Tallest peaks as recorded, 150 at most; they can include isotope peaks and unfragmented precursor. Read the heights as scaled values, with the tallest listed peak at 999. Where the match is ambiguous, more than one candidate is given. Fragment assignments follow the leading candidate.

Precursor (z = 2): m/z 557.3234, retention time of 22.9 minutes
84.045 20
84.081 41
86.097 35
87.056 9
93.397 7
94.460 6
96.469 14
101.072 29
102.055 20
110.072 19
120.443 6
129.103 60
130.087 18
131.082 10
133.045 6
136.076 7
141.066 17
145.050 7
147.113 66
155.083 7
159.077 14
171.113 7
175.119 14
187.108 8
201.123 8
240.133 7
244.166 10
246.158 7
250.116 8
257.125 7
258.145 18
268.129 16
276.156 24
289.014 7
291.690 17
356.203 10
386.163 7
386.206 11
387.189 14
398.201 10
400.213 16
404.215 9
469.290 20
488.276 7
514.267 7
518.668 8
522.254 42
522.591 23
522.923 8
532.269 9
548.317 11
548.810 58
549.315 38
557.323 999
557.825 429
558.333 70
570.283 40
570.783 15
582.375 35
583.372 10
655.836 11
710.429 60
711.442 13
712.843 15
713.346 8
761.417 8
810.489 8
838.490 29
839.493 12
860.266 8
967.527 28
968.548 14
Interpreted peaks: 147.113 y1, 276.156 y2, 404.215 y3, 532.269 y4, 356.203 b3, 469.290 b4, 582.375 b5, 291.690 b5 2+, 710.429 b6, 838.490 b7, 967.527 b8, 129.103 y1-H2O, 130.087 y1-NH3, 258.145 y2-H2O, 386.206 y3-H2O, 387.189 y3-NH3, 514.267 y4-H2O, 548.317 p-H2O 2+, 548.810 p-NH3 2+, 557.323 p 2+, 257.125 internal-QQ, 84.045 imm(E-H2O), 84.081 imm(K-NH3), 86.097 imm(L/I), 101.072 imm(Q), 102.055 imm(E), 549.315 p-NH3 2+ M+1, 557.825 p 2+ M+1, 839.493 b7 M+1
Ranking:
1. RAQLLQQEK	0.99
Calculated monoisotopic mass: 1112.6302 Da
Error: +1.8 ppm
Explained intensity: 79%
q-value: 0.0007
Source protein: Myosin-3 (WBGene00094650, A0A2A6C1A8)
Protein positions: 1681-1689
Measured neutral mass: 1112.632 Da
Order not shown by the fragments: R1-Q3

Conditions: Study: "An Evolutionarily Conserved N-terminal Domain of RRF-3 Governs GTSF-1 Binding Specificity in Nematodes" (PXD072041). Species in the dataset: Caenorhabditis briggsae and Pristionchus pacificus. The peptides come from proteins digested with trypsin. Instrument used: Q Exactive Plus. Fragmentation used: HCD.